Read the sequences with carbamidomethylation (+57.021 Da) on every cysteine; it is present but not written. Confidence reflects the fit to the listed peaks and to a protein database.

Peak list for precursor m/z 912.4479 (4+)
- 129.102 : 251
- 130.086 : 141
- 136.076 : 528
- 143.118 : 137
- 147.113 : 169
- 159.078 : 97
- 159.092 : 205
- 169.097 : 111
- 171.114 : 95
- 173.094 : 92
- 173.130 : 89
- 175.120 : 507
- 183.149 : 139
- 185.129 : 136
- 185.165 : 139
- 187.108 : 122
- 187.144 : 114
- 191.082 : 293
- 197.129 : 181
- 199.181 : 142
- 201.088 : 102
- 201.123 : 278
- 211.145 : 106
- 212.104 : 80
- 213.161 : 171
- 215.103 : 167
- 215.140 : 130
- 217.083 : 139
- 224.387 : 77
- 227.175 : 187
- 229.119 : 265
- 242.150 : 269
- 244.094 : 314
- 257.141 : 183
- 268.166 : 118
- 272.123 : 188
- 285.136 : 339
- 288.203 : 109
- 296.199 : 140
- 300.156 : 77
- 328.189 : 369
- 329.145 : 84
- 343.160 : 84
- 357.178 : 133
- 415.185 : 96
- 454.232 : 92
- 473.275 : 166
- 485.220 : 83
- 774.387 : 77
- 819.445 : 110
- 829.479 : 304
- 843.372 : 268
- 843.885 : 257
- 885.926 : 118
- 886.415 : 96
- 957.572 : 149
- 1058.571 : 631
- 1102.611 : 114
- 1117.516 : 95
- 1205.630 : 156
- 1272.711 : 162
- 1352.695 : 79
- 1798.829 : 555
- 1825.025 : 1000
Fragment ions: 129.102 (y1-H2O), 130.086 (y1-NH3), 136.076 (imm. Y), 147.113 (y1), 257.141 (a2), 272.123 (VDG internal), 285.136 (b2), 300.156 (AVE internal), 329.145 (EQA internal), 357.178 (VEQ internal), 485.220 (b4), 829.479 (y7), 843.372 (b15++), 1798.829 (b16)
Rank 1: HFAEDLTVDRDDVDGLLSELDEYAVEQALQIK
Confidence in the match: possible

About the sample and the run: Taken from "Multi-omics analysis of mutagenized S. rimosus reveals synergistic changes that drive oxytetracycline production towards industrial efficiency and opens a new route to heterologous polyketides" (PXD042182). The sample was taken from Streptomyces rimosus subsp. rimosus. Sample conditions: material: cells. Proteolysis: trypsin. Instrument = Q Exactive HF. The peak lists were processed by MaxQuant, which moves fragments of known charge to their 1+ m/z.